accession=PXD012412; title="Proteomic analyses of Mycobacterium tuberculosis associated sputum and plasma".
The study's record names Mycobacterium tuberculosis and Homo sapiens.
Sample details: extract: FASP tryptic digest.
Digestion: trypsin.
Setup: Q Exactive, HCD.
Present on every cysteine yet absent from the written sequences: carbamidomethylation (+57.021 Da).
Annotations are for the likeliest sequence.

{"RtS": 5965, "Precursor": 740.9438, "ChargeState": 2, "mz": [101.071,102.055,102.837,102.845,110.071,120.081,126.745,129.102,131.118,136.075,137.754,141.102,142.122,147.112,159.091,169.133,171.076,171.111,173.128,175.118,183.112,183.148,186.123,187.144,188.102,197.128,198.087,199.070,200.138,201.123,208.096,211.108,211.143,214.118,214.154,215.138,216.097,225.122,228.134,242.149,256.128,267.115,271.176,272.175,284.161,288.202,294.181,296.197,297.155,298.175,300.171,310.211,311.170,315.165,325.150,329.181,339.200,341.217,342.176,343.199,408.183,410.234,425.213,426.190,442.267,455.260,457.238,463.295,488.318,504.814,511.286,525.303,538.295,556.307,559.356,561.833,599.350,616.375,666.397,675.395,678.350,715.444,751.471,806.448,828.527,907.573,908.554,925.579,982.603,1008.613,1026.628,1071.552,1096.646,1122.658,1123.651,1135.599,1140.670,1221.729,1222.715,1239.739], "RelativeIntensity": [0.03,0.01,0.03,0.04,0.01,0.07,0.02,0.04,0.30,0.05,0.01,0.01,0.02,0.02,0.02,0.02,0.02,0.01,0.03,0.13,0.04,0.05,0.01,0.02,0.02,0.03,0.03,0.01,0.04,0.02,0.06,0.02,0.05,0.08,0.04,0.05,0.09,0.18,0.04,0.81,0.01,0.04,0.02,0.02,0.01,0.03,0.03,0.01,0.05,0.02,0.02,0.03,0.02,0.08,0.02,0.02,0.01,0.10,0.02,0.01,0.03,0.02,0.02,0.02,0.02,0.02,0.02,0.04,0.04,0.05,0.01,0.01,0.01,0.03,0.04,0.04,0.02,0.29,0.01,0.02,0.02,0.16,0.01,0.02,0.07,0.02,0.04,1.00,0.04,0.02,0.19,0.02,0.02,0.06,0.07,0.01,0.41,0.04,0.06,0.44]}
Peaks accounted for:
175.118: y1 +R
288.202: y2 +L
488.318: y4 +SL
559.356: y5 +A
616.375: y6 +G
715.444: y7 +V
828.527: y8 +L
925.579: y9 +P
463.295: y9++
1026.628: y10 +T
1140.670: y11 +N
1239.739: y12 +V
242.149: b2 +LQ
341.217: b3 +V
455.260: b4 +N
556.307: b5 +T
271.176: y2-NH3
599.350: y6-NH3
907.573: y9-H2O
908.554: y9-NH3
1008.613: y10-H2O
504.814: y10-H2O++
1122.658: y11-H2O
1123.651: y11-NH3
561.833: y11-H2O++
1221.729: y12-H2O
1222.715: y12-NH3
675.395: y13-H2O++
225.122: b2-NH3
538.295: b5-H2O
214.154: a2
173.128: int SL-CO
183.112: int SL-H2O
183.148: int PL-CO
186.123: int VN-CO
188.102: int NT-CO
198.087: int NT-H2O
200.138: int QV-CO
201.123: int SL
211.143: int PL
214.118: int VN
216.097: int NT
228.134: int QV
297.155: int VNT-H2O
310.211: int PLV
315.165: int VNT
329.181: int GASL
342.176: int QVN
525.303: int PLVGAS
101.071: Q immonium
Potential peptides:
1. LQVNTPLVGASLLR [firm, 99%]
Mods: none
Chemical formula: C66H117N19O19
Calculated mass: 1479.8773 Da
Intensity explained: 79%
Bond coverage: 11 of 13
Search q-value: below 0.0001
Residues the ladder does not order: L1-Q2, S11-L12